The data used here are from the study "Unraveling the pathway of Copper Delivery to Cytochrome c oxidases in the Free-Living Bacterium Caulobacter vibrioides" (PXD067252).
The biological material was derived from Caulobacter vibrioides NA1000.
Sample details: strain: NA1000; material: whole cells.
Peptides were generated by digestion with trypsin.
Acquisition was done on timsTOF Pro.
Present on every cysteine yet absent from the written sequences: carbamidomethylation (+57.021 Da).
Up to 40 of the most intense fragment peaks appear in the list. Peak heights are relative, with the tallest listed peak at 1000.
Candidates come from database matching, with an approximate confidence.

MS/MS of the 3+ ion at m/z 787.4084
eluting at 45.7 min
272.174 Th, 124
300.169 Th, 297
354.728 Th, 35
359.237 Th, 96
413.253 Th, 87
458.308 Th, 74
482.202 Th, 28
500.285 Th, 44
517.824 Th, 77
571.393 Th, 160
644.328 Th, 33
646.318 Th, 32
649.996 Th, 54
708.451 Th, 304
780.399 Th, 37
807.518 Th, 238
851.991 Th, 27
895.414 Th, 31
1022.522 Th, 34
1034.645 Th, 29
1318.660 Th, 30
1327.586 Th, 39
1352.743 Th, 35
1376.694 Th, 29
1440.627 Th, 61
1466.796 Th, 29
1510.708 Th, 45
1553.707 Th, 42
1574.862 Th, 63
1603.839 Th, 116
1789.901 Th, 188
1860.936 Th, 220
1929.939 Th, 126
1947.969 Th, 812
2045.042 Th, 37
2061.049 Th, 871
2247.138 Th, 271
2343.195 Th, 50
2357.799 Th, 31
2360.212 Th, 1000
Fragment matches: y3 (359.237), y4 (458.308), y5 (571.393), y6 (708.451), y6++ (354.728), y7 (807.518), y9 (1034.645), y9++ (517.824), y13 (1466.796), y14 (1603.839), y16 (1789.901), y17 (1860.936), y18 (1947.969), y18+++ (649.996), y19 (2061.049), y20 (2247.138), b2 (300.169), b3 (413.253), b4 (500.285), b13 (1440.627), b14 (1553.707), b16++ (895.414), y18-H2O (1929.939), y19-NH3++ (1022.522), a2 (272.174), parent (2360.212)
Possible peptides:
#1 IWISAGEHDMADNIVHLVLAR [0.99]
Modifications: none
Formula: C105H166N30O30S
Calculated mass: 2359.2107 Da
Precursor error: -3.1 ppm
Intensity explained: 91%
Backbone bonds with an ion: 14 of 20
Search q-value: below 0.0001
Source protein: 3-methylmercaptopropionyl-CoA dehydrogenase (CCNA_00078, A0A0H3C3Q3)
Residues: 196-216
Species: Caulobacter vibrioides
Neutral mass: 2359.203 Da
Order taken from the database: G6-E7, D9-D12, L19-R21